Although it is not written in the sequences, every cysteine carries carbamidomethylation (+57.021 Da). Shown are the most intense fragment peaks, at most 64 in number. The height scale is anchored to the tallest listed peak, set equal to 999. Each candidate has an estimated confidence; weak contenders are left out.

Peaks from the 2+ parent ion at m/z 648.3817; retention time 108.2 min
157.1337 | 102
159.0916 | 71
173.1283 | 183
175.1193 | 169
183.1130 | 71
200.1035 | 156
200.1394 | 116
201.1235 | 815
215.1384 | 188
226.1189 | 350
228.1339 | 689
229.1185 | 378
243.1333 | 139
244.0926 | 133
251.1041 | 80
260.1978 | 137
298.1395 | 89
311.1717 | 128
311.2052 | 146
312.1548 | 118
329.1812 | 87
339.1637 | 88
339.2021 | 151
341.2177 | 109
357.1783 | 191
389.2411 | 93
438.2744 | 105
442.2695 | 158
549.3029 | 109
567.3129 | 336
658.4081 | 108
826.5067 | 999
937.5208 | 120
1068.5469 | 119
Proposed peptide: GGILEPAGIVEIK (0.95); alternatively GGILEPAGIIEVK (0.05)
Chemical formula: C59H102N14O18
Precursor error: -0.6 ppm
Matched intensity: 70%
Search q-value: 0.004
Measured neutral mass: 1294.749 Da
Order taken from the database: G1-I3, G8-V10, I12-K13
Fragment assignments, assuming the first:
200.1394	a3
201.1235	int(VE-CO)
215.1384	int(LE-CO)
226.1189	int(PAG)
228.1339	b3
229.1185	int(VE)
243.1333	int(LE)
260.1978	y2
298.1395	int(EPA)
339.2021	int(PAGI)
341.2177	b4
389.2411	y3
549.3029	b6-H2O
567.3129	b6
658.4081	y6
826.5067	y8
937.5208	y9-H2O

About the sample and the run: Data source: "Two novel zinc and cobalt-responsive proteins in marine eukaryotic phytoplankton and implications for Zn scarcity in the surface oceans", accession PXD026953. Experimental condition: organism: Thalassiosira pseudonana; strain: CCMP1335; material: whole cells; treatment: cobalt added (no zinc); time: log phase; medium: EDTA-buffered trace metal seawater medium. Proteolytic enzyme: trypsin. MS instrument: Q Exactive.